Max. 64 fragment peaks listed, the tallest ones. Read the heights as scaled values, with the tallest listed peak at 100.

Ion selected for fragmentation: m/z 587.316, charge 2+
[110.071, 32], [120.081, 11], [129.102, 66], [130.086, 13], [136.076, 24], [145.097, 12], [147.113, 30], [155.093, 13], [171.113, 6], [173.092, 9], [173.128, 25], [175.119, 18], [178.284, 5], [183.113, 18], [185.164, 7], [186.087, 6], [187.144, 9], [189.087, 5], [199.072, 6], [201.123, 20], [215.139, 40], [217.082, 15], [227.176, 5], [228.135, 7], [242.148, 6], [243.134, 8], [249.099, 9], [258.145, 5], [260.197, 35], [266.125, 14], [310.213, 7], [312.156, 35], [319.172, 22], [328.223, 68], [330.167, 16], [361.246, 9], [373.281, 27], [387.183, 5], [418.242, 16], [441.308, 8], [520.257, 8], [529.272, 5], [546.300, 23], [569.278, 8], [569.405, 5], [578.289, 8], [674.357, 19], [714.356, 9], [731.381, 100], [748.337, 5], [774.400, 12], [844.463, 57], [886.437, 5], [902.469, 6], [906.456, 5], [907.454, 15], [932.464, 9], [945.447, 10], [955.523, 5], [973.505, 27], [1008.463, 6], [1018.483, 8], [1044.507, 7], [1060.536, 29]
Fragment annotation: 171.113 = LG internal | 173.128 = a2 | 175.119 = y1 | 183.113 = b2-H2O | 186.087 = GQ internal | 189.087 = SE-CO internal | 199.072 = SE-H2O internal | 201.123 = b2 | 215.139 = EL-CO internal | 217.082 = SE internal | 228.135 = QV internal | 243.134 = EL internal | 312.156 = b3-H2O | 319.172 = y3 | 330.167 = b3 | 418.242 = y4 | 529.272 = y5-NH3 | 546.300 = y5 | 674.357 = y6 | 714.356 = y7-NH3 | 731.381 = y7 | 844.463 = y8 | 973.505 = y9 | 1060.536 = y10
Candidate: LSELGQQVGSR - 99%
Molecular formula: C48H84N16O18 | Calculated monoisotopic mass: 1172.6149 Da | Share of listed intensity explained: 49% | Bond coverage: 9 of 10 | Precursor neutral mass: 1172.617 Da | Residues whose order the peaks leave open: G9-S10

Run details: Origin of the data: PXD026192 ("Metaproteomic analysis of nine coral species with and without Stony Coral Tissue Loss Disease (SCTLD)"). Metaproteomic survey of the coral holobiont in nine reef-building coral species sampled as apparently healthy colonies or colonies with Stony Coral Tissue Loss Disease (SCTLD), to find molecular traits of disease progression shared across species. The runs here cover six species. Sample conditions: organism: Pseudodiploria clivosa; material: coral nubbin (tissue with skeleton). Proteolytic enzyme: trypsin. Data were collected on Orbitrap Fusion Lumos.